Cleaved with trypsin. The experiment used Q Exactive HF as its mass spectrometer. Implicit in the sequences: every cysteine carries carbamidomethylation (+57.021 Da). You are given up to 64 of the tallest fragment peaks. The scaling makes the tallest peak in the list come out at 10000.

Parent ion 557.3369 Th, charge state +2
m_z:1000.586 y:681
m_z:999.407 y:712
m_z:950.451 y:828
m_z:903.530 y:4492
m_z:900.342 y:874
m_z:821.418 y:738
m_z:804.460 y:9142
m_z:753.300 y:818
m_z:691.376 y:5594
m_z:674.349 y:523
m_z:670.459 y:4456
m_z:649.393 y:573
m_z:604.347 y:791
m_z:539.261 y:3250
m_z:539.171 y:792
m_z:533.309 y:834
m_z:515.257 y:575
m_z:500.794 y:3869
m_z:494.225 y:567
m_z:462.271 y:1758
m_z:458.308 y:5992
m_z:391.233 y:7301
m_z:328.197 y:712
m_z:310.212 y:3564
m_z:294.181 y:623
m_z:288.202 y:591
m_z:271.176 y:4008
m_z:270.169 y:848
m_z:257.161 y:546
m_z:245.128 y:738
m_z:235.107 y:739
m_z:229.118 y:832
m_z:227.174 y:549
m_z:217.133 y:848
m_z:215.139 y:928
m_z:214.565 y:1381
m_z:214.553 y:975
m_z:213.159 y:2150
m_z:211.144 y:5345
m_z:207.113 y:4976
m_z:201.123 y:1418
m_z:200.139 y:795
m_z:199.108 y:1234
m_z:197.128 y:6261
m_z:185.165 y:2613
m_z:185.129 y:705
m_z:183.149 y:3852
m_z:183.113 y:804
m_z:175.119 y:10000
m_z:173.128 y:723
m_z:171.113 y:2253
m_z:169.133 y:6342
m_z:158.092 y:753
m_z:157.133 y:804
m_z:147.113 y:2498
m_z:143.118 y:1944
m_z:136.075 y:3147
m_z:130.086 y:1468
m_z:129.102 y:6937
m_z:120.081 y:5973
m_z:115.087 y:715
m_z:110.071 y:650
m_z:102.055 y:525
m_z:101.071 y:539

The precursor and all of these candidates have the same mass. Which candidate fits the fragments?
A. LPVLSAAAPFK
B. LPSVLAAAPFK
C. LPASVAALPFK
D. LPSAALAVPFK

LPVLSAAAPFK, option A. Totals of matched b and y ions: 13 for A, 10 for B, 7 for C and 7 for D.

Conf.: very high
Fragment matches: 120.081 = F immonium, 129.102 = y1-H2O, 130.086 = y1-NH3, 147.113 = y1, 183.149 = a2, 211.144 = b2, 294.181 = y2, 310.212 = b3, 391.233 = y3, 462.271 = y4, 500.794 = y10^2, 533.309 = y5, 604.347 = y6, 674.349 = y7-NH3, 691.376 = y7, 804.460 = y8, 903.530 = y9, 1000.586 = y10